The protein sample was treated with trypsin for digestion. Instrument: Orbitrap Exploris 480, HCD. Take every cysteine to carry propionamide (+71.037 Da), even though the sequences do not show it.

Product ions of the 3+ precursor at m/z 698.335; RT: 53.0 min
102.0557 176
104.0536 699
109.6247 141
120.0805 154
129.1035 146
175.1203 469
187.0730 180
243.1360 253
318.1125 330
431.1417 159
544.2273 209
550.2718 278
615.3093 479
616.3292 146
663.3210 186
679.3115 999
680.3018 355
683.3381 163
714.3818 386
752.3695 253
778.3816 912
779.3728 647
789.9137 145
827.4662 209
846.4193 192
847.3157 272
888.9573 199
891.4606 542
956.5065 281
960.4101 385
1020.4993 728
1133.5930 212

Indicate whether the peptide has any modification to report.
Yes, this peptide has oxidation on M15.

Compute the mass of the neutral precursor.
Multiplying (m/z − 1.00728) by 3 gives a neutral mass of 2091.983 Da.

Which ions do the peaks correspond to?
175.1203 (y1 +R) | 550.2718 (y4 +M(+15.99)EV) | 679.3115 (y5 +E) | 778.3816 (y6 +V) | 891.4606 (y7 +L) | 1020.4993 (y8 +E) | 1133.5930 (y9 +L) | 187.0730 (b2 +AD) | 318.1125 (b3 +M) | 847.3157 (b8) | 960.4101 (b9 +L) | 615.3093 (y5-CH4SO) | 714.3818 (y6-CH4SO) | 827.4662 (y7-CH4SO) | 956.5065 (y8-CH4SO) | 243.1360 (EL internal) | 431.1417 (DDAE internal) | 102.0557 (Imm-E) | 104.0536 (Imm-M)

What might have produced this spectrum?
* ADMVDDAELLELVEM(+15.99)EVR (99%)

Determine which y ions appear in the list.
y1, y4, y5, y6, y7, y8 and y9.

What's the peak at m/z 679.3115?
You are looking at y5 at m/z 679.3115, which corresponds to the last 5 residues (EMEVR), charge 1+.

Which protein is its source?
Elongation factor Tu (tuf, A0A1M6M036, Desulfofundulus thermosubterraneus), residues 138 to 155.